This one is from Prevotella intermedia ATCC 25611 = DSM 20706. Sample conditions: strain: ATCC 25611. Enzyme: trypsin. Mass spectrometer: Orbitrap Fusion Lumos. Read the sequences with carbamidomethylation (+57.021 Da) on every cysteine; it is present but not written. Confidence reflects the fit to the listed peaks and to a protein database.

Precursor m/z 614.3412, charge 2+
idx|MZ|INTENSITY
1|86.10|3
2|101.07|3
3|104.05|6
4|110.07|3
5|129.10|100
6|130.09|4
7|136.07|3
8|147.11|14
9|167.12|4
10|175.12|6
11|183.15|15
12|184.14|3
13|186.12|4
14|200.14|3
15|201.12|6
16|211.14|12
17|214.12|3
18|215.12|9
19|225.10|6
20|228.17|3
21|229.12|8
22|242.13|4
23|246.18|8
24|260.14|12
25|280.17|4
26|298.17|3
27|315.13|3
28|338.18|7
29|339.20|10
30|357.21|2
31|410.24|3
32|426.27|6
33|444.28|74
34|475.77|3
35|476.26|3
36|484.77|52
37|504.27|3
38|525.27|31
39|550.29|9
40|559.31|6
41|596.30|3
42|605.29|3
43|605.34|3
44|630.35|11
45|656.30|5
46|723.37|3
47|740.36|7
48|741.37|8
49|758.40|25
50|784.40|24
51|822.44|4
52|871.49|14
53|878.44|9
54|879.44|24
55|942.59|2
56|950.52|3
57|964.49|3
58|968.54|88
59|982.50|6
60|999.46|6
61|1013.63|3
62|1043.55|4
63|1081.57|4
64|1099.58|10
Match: KMPLQADPTVK
Confidence in the match: confident, 99%
Mods: none
Molecular formula: C54H94N14O16S
Mass error: -1.2 ppm
Explained intensity: 81%
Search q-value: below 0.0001
Protein match: Endolytic murein transglycosylase (mltG, A0A0S3UHB3)
Position in protein: 241-251
Species: Prevotella intermedia
Order taken from the database: P8-T9
Assignments:
147.11 → y1
246.18 → y2
444.28 → y4
559.31 → y5
630.35 → y6
758.40 → y7
871.49 → y8
968.54 → y9
484.77 → y9²⁺
1099.58 → y10
550.29 → y10²⁺
260.14 → b2
784.40 → b7
982.50 → b9
1081.57 → b10
129.10 → y1-H2O
130.09 → y1-NH3
228.17 → y2-H2O
426.27 → y4-H2O
741.37 → y7-NH3
950.52 → y9-H2O
475.77 → y9-H2O²⁺
476.26 → y9-NH3²⁺
242.13 → b2-H2O
964.49 → b9-H2O
605.34 → precursor-H2O²⁺
183.15 → internal PL-CO
201.12 → internal TV
211.14 → internal PL
280.17 → internal PTV-H2O
298.17 → internal PTV
315.13 → internal QAD
339.20 → internal PLQ
410.24 → internal PLQA
525.27 → internal PLQAD
86.10 → immonium L/I
101.07 → immonium Q
104.05 → immonium M